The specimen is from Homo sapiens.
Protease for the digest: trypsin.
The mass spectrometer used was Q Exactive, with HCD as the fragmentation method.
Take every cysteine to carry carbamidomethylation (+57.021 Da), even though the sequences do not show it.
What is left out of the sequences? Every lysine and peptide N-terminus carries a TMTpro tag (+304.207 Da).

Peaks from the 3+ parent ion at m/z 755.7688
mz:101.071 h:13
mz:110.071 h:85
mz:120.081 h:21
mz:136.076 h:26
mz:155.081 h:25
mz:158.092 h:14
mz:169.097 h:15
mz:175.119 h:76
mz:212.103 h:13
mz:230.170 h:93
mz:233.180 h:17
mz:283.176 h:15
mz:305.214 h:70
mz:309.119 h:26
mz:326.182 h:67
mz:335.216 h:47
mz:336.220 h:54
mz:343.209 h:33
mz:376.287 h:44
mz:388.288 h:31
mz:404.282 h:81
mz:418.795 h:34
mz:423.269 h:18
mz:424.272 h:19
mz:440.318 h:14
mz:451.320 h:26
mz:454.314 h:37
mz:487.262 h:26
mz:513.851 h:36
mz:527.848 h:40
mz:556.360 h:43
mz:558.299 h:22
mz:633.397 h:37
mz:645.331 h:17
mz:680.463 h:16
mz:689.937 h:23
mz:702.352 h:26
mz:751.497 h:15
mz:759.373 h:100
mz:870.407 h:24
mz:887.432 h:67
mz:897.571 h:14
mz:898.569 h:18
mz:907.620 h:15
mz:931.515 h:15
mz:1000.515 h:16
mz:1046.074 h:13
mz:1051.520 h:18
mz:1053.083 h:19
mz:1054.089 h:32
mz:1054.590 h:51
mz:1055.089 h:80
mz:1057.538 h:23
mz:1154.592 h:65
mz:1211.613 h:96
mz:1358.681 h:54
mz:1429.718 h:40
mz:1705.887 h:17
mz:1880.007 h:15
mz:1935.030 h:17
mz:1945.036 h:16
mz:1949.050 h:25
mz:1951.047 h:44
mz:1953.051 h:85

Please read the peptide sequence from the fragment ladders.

From precursor m/z 755.7688 and charge 3+, the neutral mass comes to 2264.285 Da.

Reading the y ions from the C-terminus, with water plus a proton (19.018) as the start:
y1 175.119: +156.101 = R
y3 343.209: +168.090 = a gap, perhaps A + P
y5 487.262: +144.053 = a gap, perhaps G + S
y6 558.299: +71.037 = A
y7 645.331: +87.032 = S
y8 702.352: +57.021 = G
y9 759.373: +57.021 = G
y10 887.432: +128.059 = Q
y11 1000.515: +113.083 = L/I
y12 1057.538: +57.023 = G
y13 1154.592: +97.054 = P
y14 1211.613: +57.021 = G
y15 1358.681: +147.068 = F
y16 1429.718: +71.037 = A
Final y -> MH+: 835.57 = a gap, perhaps K(+304.21) + V, after taking off the terminal +304.21

From a start of one proton (1.007), the b ions read from the N-terminal end:
b1 404.282: +403.275 = V with the terminal +304.21
b3 907.620: +503.338 = a gap, perhaps A + K(+304.21)

The complement of y 1429.718 lies 432.30 from b 404.282: K(+304.21)

Sequence with mass gaps: VKAFGPGLQGGSA[gap 144.053][gap 168.090]R. L stands for leucine or isoleucine, which have the same mass.

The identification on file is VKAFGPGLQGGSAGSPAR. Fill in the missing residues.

Gap 144.053 -> GS (144.053)
Gap 168.090 -> PA (168.090)
Calculated mass 2264.289 Da; observed 2264.285 Da.

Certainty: 99%
Peak assignments: y9 at 759.373, y14 at 1211.613, b1 at 404.282, y1 at 175.119, tag ion at 305.214, y3-NH3 at 326.182, y10 at 887.432, y13 at 1154.592, y15 at 1358.681, a1 at 376.287, b5++ at 556.360, b4++ at 527.848, y16 at 1429.718, b7++ at 633.397, b3++ at 454.314, b2++ at 418.795, y3 at 343.209, y8 at 702.352, y5 at 487.262, internal GP at 155.081, y10-NH3 at 870.407, b8++ at 689.937, y12 at 1057.538, y6 at 558.299, immonium F at 120.081, y7 at 645.331, y11 at 1000.515, y17++ at 931.515, b3 at 907.620, internal PA at 169.097, y1-NH3 at 158.092, internal GPG at 212.103, immonium Q at 101.071